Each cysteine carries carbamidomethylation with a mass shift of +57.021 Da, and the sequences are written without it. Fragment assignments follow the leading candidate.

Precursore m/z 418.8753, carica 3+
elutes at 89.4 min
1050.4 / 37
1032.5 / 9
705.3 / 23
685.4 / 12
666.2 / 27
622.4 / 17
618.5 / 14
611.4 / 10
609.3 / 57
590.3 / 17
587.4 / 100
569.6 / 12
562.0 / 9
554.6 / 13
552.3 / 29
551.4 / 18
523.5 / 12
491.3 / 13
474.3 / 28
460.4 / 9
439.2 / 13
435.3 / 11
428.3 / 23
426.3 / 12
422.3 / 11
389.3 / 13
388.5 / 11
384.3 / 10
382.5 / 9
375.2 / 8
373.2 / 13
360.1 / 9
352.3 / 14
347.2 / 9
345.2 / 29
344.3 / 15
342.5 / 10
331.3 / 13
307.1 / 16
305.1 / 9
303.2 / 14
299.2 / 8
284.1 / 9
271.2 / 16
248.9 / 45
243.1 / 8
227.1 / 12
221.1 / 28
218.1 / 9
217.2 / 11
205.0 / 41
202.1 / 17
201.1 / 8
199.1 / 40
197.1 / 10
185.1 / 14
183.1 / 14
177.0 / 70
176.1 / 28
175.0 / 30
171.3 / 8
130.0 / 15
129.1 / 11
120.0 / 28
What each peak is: 175.0 -> y1 +R, 426.3 -> y4 +HGG, 1050.4 -> y10, 205.0 -> b2 +GF, 439.2 -> b4 +FS, 284.1 -> b6²⁺ +GA, 666.2 -> b7 +V, 177.0 -> a2, 120.0 -> immonium F
Interpretation: GFFSGAVYHGGR
Conf.: 95%
PTMs: none
Explained intensity: 22%
Bond coverage: 6 of 11
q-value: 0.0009
Protein: sphinganine-1-phosphate aldolase (CGC20_6625, A0A3Q8IS31)
Species: Leishmania donovani
Precursor neutral mass: 1253.604 Da
Residues the ladder does not order: G1-F2, F3-S4, G5-A6, H9-G11

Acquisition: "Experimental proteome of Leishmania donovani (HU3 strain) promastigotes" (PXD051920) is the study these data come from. Species: Leishmania donovani. Digestion was done with trypsin. What were the spectra measured on? LTQ Orbitrap Velos. MS2 resolution: low (0.5 m/z tolerance).